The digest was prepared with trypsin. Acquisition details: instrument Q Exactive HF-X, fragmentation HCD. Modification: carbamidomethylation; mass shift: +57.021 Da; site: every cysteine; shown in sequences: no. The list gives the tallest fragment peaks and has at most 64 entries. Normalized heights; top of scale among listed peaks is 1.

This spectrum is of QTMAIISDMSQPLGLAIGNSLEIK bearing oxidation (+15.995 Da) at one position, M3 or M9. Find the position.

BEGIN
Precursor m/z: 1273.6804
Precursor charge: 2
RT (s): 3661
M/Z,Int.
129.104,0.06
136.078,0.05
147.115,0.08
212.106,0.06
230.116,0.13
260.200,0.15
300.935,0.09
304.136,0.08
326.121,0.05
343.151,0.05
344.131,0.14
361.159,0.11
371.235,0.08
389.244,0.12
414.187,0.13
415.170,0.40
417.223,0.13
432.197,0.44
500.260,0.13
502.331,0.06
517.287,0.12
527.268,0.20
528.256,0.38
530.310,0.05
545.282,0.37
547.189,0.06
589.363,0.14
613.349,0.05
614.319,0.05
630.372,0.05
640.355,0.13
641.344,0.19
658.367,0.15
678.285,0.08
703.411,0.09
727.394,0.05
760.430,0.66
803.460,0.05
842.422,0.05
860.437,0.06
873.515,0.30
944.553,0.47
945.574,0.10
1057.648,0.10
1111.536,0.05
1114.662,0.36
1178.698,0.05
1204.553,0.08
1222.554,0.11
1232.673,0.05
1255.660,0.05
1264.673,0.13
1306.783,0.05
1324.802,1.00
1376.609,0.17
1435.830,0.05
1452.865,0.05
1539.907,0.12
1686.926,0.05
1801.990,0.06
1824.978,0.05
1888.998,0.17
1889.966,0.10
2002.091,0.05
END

There is a fit between b(4) at 432.197, b(5) at 545.282 and y(18) at 1888.998 and M9, and none between b(4) at 432.197, b(5) at 545.282 and y(18) at 1888.998 and M3. Answer: M9 (QTMAIISDM(ox)SQPLGLAIGNSLEIK).

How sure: 99%
Peak labels: 129.104: y(1)-H2O, 147.115: y(1), 212.106: b(2)-H2O, 230.116: b(2), 260.200: y(2), 304.136: internal TMA, 343.151: b(3)-H2O, 344.131: b(3)-NH3, 361.159: b(3), 371.235: y(3)-H2O, 389.244: y(3), 414.187: b(4)-H2O, 415.170: b(4)-NH3, 417.223: internal TMAI, 432.197: b(4), 502.331: y(4), 517.287: a(5), 527.268: b(5)-H2O, 528.256: b(5)-NH3, 545.282: b(5), 589.363: y(5), 630.372: a(6), 640.355: b(6)-H2O, 641.344: b(6)-NH3, 658.367: b(6), 703.411: y(6), 727.394: b(7)-H2O, 760.430: y(7), 842.422: b(8)-H2O, 860.437: b(8), 873.515: y(8), 944.553: y(9), 1057.648: y(10), 1114.662: y(11), 1204.553: b(11)-H2O, 1222.554: b(11), 1264.673: precursor-H2O++, 1306.783: y(13)-H2O, 1324.802: y(13), 1435.830: y(14)-NH3, 1452.865: y(14), 1539.907: y(15), 1686.926: y(16), 1888.998: y(18), 2002.091: y(19)